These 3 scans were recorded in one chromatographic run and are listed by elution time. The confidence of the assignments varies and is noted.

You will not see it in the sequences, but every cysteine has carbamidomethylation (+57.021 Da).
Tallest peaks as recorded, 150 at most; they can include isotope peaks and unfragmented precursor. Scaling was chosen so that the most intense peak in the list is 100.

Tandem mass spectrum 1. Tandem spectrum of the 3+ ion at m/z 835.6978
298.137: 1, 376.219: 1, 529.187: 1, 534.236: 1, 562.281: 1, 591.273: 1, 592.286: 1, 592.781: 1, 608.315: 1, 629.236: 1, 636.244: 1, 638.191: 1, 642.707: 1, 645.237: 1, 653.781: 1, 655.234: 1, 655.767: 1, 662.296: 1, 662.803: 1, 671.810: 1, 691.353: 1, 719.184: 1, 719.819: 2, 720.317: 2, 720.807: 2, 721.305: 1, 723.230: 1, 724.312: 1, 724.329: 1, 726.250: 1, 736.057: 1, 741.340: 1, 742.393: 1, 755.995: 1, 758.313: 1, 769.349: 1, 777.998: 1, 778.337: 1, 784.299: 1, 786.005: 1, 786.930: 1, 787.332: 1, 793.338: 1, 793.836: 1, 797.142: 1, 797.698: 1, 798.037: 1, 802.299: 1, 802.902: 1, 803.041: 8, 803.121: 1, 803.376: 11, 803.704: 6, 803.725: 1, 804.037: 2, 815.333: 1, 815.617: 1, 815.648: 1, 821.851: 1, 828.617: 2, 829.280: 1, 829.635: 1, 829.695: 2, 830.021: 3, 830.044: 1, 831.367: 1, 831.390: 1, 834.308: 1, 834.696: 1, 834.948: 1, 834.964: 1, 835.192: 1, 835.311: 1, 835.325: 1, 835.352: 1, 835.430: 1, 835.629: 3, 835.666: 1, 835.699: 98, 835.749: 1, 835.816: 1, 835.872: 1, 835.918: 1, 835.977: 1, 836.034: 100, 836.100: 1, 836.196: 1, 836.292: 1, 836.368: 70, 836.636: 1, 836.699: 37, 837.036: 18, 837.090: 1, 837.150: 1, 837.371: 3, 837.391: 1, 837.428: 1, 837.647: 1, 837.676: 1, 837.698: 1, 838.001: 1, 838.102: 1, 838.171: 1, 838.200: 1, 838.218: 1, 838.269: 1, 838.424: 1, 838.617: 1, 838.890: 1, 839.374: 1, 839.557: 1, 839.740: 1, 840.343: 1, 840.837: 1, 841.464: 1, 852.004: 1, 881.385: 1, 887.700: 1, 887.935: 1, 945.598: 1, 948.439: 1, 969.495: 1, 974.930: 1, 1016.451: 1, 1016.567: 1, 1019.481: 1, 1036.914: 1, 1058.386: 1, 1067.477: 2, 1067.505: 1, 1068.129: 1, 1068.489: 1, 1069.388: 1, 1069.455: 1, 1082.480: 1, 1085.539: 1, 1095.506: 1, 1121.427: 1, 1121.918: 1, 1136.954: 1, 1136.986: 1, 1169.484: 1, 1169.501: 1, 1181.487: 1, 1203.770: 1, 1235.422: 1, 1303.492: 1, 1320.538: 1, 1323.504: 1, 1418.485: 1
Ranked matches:
#1 KDEGEGAAGAGDHKDPS(ph)LGAGEAASK | possible
Neutral mass: 2504.072 Da
Interpreted peaks: y4 at 376.22 | y11 2+ at 534.24 | y6 at 562.28 | b14-NH3 2+ at 653.78 | b14 2+ at 662.30 | b14 2+ isotope at 662.80 | b15 2+ at 719.82 | b15 2+ isotope at 720.32 | y14 2+ at 724.33 | precursor-H3PO4 3+ at 803.04 | precursor-H3PO4 3+ isotope at 803.38 | precursor-H3PO4 3+ 2nd isotope at 803.70 | precursor-H3PO4 3+ 3rd isotope at 804.04 | precursor-H2O 3+ at 829.70 | precursor-NH3 3+ at 830.02 | precursor 3+ at 835.70 | y11-H3PO4 at 969.50 | b22-H3PO4 2+ at 1016.45 | y11 at 1067.48 | y11 isotope at 1068.49 | y24-H3PO4 2+ at 1082.48

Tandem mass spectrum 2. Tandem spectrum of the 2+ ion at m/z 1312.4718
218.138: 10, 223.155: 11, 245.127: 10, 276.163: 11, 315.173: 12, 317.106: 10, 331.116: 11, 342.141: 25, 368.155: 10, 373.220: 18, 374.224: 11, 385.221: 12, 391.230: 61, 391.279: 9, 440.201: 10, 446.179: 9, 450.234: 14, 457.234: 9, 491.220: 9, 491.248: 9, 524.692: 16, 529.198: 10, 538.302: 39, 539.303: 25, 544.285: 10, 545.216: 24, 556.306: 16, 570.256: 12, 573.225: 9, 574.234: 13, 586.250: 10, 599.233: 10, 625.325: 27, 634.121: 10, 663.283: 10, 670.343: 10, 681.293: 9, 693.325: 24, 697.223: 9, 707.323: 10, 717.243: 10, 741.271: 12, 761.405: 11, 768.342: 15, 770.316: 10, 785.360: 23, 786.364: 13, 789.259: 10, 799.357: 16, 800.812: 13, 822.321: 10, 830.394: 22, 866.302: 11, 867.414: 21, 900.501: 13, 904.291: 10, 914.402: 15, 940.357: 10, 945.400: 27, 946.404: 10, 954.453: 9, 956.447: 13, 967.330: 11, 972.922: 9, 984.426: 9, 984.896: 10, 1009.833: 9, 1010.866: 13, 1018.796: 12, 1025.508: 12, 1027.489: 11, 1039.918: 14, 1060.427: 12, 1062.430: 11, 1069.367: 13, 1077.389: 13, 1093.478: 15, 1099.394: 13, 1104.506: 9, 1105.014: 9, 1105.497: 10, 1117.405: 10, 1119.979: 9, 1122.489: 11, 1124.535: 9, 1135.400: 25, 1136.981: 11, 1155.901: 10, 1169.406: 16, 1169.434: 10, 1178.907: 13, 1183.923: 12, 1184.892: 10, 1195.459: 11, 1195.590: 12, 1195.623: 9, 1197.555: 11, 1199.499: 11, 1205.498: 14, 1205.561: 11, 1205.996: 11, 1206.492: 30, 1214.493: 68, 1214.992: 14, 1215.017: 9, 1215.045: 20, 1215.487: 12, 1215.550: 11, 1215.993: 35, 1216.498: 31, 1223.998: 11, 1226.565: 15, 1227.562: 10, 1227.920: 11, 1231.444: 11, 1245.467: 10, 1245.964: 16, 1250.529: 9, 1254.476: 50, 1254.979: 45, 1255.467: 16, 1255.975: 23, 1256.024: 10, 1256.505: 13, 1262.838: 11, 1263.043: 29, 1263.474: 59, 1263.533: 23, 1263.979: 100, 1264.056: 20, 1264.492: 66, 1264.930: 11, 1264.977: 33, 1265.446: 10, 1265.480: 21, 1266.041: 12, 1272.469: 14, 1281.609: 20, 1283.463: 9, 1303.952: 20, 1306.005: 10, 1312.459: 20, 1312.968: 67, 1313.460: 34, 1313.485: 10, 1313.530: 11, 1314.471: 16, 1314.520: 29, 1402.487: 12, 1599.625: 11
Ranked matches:
#1 AVSGYQSHDDSS(ph)DNS(ph)ECSFPFK | possible
#2 AVSGYQSHDDS(ph)S(ph)DNSECSFPFK | unlikely
#3 AVSGYQSHDDS(ph)SDNS(ph)ECSFPFK | unlikely
Neutral mass: 2622.929 Da
Interpreted peaks, assuming the first: y3-H2O at 373.22 | y3 at 391.23 | y4 at 538.30 | y4 isotope at 539.30 | b11 2+ at 574.23 | y5 at 625.33 | b7 at 693.33 | y6-NH3 at 768.34 | y6 at 785.36 | y6 isotope at 786.36 | b8 at 830.39 | y7 at 914.40 | b9 at 945.40 | b9 isotope at 946.40 | y16 2+ at 1009.83 | b10 at 1060.43 | y19 2+ at 1183.92 | y9 at 1195.46 | precursor-H3PO4 2+ at 1263.47 | precursor-H3PO4 2+ isotope at 1263.98 | precursor-NH3 2+ at 1303.95 | precursor 2+ at 1312.46

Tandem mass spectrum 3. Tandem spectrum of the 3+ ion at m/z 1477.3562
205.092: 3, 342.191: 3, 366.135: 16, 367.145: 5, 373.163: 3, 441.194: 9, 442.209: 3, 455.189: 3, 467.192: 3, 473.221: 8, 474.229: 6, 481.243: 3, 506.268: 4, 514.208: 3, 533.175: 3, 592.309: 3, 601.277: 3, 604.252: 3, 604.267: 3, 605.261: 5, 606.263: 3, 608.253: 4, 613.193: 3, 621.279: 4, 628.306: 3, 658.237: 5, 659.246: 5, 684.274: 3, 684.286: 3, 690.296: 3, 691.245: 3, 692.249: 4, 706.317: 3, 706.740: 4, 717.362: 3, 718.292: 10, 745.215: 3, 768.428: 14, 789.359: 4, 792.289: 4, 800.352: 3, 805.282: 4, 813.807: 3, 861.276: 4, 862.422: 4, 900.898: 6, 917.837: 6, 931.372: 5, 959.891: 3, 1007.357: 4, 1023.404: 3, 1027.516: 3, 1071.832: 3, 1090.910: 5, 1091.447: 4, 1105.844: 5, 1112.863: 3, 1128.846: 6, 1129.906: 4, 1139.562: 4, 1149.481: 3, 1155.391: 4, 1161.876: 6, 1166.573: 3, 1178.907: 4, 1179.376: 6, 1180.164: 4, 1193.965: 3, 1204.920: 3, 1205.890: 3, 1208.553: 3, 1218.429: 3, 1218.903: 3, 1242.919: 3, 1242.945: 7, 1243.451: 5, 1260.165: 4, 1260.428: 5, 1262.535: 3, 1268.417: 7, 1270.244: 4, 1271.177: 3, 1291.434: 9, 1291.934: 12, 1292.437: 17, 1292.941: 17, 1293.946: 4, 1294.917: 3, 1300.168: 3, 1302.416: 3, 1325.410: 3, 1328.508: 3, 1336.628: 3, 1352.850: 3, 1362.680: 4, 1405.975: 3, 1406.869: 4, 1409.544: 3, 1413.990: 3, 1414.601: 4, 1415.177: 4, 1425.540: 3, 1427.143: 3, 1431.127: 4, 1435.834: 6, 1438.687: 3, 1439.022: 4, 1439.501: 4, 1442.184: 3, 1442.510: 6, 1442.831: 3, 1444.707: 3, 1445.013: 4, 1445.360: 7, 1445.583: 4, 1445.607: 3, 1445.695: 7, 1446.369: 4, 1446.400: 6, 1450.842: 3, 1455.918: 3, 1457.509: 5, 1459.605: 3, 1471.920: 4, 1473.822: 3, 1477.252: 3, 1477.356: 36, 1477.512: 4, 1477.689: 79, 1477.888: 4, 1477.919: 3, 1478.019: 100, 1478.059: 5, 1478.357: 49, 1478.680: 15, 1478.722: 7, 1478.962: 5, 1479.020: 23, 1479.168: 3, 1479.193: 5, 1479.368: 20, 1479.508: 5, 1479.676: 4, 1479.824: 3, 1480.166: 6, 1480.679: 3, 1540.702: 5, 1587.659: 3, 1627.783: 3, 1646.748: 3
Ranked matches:
#1 S(ph)GESVEEVPLYGNLHYLQTGRLSQDPEPDQQDPTLGGPAR | possible
#2 SGESVEEVPLY(ph)GNLHYLQTGRLSQDPEPDQQDPTLGGPAR | unlikely
Neutral mass: 4429.047 Da
Interpreted peaks, assuming the first: y8 at 768.43 | y11 at 1139.56 | b25 2+ at 1427.14 | y26 2+ at 1438.69

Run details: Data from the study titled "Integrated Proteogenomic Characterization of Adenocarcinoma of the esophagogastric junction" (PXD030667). Sampled organism(s): Homo sapiens. Proteogenomic study of adenocarcinoma of the esophagogastric junction (AEG), profiling the proteome and phosphoproteome of tumor tissues and paired normal adjacent tissues from 103 untreated patients. Tumor versus normal differences and proteomic subtypes of tumors were examined. Digestion was done with trypsin. Acquired on autoflex.